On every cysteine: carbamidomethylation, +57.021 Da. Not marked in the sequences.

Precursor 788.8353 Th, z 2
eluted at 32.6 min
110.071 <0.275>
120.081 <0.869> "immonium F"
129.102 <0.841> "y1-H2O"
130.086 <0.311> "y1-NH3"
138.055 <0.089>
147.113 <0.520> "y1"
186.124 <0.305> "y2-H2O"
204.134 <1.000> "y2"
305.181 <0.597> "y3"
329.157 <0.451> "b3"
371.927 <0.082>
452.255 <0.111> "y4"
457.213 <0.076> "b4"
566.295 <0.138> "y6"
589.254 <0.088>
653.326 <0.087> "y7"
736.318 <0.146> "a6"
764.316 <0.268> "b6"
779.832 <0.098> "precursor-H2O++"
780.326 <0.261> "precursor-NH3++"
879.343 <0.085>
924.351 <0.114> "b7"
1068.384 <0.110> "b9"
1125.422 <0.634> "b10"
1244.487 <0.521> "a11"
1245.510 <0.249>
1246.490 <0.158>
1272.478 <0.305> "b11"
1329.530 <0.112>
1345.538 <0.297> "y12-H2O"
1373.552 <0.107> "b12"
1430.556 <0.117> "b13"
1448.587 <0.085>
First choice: RGDQCFCSGGFTGK (very strong, 99%)
Mods: only the fixed ones
Calculated monoisotopic mass: 1575.6558 Da
Mass error: +0.1 ppm
Share of listed intensity explained: 87%
Cleavages seen: 10 of 13
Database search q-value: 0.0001
Source protein: Uncharacterized protein (DPMN_121837, A0A9D4GQT9)
Measured neutral mass: 1575.656 Da
Residues whose order the peaks leave open: R1-D3, C5-F6

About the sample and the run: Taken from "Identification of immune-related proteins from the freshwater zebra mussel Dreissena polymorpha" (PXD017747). Material from Dreissena polymorpha was analysed. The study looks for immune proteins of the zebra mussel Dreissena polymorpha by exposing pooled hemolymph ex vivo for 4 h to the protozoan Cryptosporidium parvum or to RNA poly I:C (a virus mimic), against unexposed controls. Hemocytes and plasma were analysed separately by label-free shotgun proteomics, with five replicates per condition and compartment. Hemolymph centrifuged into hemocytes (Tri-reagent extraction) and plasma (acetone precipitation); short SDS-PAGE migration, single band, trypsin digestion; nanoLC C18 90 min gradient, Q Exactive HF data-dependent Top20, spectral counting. Proteins were proteolysed with trypsin. Measured on Q Exactive HF.